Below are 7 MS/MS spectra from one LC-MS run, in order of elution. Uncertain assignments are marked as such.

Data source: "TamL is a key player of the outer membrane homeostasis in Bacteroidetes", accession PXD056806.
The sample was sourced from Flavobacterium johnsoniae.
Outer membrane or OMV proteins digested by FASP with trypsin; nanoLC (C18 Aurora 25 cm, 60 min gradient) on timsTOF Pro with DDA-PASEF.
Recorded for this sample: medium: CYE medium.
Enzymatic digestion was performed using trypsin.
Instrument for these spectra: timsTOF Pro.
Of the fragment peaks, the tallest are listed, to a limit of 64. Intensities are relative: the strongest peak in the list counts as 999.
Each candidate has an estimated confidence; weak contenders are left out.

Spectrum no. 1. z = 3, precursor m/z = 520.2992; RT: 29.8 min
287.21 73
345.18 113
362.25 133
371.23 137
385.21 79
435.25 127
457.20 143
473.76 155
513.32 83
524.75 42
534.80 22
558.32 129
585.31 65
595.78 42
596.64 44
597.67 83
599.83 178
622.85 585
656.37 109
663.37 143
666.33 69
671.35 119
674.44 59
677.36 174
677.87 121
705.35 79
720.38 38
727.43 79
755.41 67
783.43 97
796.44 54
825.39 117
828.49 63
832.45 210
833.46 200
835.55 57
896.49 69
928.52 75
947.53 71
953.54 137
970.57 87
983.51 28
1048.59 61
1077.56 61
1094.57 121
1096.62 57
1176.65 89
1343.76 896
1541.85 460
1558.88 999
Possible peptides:
* SKVEGLIKDNNLTK | 0.99
Modifications: none; Molecular formula: C67H119N19O23; Bond coverage: 7 of 13; Protein: Outer membrane protein assembly factor BamA (BKM63_09440, A0A1J7BTF1)
Fragment annotation: 832.45 -> y7, 558.32 -> y10^2, 622.85 -> y11^2, 1343.76 -> y12, 727.43 -> b7, 970.57 -> b9, 599.83 -> b11^2, 656.37 -> b12^2, 928.52 -> y8-NH3, 663.37 -> y12-H2O^2, 953.54 -> b9-NH3, 287.21 -> a3, 1558.88 -> prec, 457.20 -> internal DNNL

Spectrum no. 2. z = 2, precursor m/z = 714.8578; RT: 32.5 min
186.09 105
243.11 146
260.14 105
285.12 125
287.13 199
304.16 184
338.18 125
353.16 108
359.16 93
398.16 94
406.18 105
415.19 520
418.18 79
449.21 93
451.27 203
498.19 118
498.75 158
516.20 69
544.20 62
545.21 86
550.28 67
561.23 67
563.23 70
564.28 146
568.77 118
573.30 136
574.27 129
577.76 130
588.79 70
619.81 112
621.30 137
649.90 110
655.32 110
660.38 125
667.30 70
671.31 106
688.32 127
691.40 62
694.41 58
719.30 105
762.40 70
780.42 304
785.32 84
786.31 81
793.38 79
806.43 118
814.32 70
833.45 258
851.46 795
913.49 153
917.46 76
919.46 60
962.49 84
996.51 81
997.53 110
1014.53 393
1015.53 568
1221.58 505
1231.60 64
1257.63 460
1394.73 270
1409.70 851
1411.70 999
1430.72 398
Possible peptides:
* TANQYASELIYR | 0.99
Modifications: none; Molecular formula: C63H97N17O21; Bond coverage: 6 of 11; Protein: Porin (SAMN05444388_101124, A0A1M5FVJ1)
Fragment annotation: 338.18 -> y2, 451.27 -> y3, 780.42 -> y6, 851.46 -> y7, 1014.53 -> y8, 287.13 -> b3, 415.19 -> b4, 762.40 -> y6-H2O, 833.45 -> y7-H2O, 996.51 -> y8-H2O, 498.75 -> y8-H2O^2, 619.81 -> y10-H2O^2, 655.32 -> y11-H2O^2, 398.16 -> b4-NH3, 561.23 -> b5-NH3, 719.30 -> b7-NH3

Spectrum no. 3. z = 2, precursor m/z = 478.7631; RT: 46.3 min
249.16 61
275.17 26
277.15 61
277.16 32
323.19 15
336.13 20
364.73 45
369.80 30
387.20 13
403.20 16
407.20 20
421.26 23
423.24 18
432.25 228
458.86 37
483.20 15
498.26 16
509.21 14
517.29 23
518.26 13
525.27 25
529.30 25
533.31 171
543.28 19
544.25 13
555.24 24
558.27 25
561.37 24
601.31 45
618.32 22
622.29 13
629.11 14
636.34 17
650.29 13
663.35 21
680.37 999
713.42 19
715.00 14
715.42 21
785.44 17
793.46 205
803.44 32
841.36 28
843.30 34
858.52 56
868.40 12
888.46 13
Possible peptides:
* YLFTGTVR | 0.99
Modifications: none; Molecular formula: C45H69N11O12; Bond coverage: 4 of 7; Protein: TonB-linked outer membrane protein, SusC/RagA family (SAMN05444388_10450, A0A1M5M556)
Fragment annotation: 432.25 -> y4, 533.31 -> y5, 680.37 -> y6, 793.46 -> y7, 277.15 -> b2, 525.27 -> b4, 663.35 -> y6-NH3, 249.16 -> a2

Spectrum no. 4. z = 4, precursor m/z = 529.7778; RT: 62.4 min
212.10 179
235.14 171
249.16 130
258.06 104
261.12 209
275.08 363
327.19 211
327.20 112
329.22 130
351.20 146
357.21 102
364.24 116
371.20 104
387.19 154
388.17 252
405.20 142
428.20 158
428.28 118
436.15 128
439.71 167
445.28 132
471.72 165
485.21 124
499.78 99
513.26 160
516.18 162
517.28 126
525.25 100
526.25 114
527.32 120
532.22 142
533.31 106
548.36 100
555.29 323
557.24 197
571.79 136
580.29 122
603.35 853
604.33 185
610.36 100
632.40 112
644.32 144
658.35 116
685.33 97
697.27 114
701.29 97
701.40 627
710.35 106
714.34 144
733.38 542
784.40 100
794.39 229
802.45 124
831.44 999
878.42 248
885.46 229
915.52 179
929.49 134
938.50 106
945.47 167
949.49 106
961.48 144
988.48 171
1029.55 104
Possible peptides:
* C(+57.02)NLMLDKIPTVPMAQEKK | 0.90
Modifications: carbamidomethylation on C1; Molecular formula: C91H158N24O27S3; Bond coverage: 6 of 17; Protein: RagB/SusD domain protein (Fjoh_4815, A5FAF6)
Fragment annotation: 603.35 -> y5, 831.44 -> y7, 533.31 -> y14^3, 275.08 -> b2, 388.17 -> b3, 988.48 -> b8, 258.06 -> b2-NH3, 784.40 -> b14-NH3^2, 357.21 -> internal LDK, 428.20 -> internal PMAQ, 557.24 -> internal PMAQE, 685.33 -> internal PMAQEK

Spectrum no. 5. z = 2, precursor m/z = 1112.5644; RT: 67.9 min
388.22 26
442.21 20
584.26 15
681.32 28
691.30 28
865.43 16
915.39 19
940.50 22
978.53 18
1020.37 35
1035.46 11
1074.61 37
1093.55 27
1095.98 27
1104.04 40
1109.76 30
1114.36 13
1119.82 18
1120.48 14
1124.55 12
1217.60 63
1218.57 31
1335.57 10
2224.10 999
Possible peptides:
* NFGHQPIALVGGATGMIGDPSGK | 0.60
Fragment annotation: 388.22 -> y4, 584.26 -> b5, 681.32 -> b6, 865.43 -> b8, 978.53 -> b9, 1104.04 -> prec-NH3^2

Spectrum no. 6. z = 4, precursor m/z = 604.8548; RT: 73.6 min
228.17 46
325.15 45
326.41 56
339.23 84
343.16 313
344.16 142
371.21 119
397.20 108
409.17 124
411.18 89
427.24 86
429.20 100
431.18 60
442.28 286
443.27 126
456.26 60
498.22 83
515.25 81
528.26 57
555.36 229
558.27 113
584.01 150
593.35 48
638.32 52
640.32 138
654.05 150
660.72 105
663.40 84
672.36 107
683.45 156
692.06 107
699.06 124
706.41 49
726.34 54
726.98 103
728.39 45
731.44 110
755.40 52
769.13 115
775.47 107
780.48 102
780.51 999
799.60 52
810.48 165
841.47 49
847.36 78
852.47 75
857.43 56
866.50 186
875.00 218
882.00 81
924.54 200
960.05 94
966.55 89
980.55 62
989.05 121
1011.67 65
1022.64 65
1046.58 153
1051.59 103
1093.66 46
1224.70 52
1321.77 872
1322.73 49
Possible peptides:
* LIVNEVEAVKPMAELPKLPVAR | 0.99
Modifications: none; Molecular formula: C110H190N28O30S; Bond coverage: 12 of 21; Protein: L-arabinose isomerase (araA, A5FKW3)
Fragment annotation: 442.28 -> y4, 555.36 -> y5, 683.45 -> y6, 780.51 -> y7, 1022.64 -> y9, 1093.66 -> y10, 1224.70 -> y11, 1321.77 -> y12, 810.48 -> y15^2, 875.00 -> y16^2, 924.54 -> y17^2, 989.05 -> y18^2, 866.50 -> y16-NH3^2, 980.55 -> y18-NH3^2, 228.17 -> internal VK, 343.16 -> internal VNE, 429.20 -> internal EVEA

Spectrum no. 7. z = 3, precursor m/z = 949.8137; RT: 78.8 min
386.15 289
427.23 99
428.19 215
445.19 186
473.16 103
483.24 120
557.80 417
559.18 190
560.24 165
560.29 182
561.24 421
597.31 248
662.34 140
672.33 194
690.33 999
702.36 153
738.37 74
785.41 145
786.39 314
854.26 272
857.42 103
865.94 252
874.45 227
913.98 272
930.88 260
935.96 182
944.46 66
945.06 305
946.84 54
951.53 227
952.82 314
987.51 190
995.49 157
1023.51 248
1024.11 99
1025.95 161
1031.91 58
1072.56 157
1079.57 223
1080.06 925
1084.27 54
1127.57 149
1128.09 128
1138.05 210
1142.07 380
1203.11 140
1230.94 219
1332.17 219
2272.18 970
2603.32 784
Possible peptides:
* MINSMLLANEFINELPKGETPQETK | 0.60
Fragment annotation: 557.80 -> y10^2, 865.94 -> y15^2, 987.51 -> y17^2, 1079.57 -> y19^2, 2603.32 -> y23, 690.33 -> b6, 874.45 -> b8, 1127.57 -> y20-NH3^2, 428.19 -> b4-H2O, 672.33 -> b6-H2O, 785.41 -> b7-H2O, 786.39 -> b7-NH3, 857.42 -> b8-NH3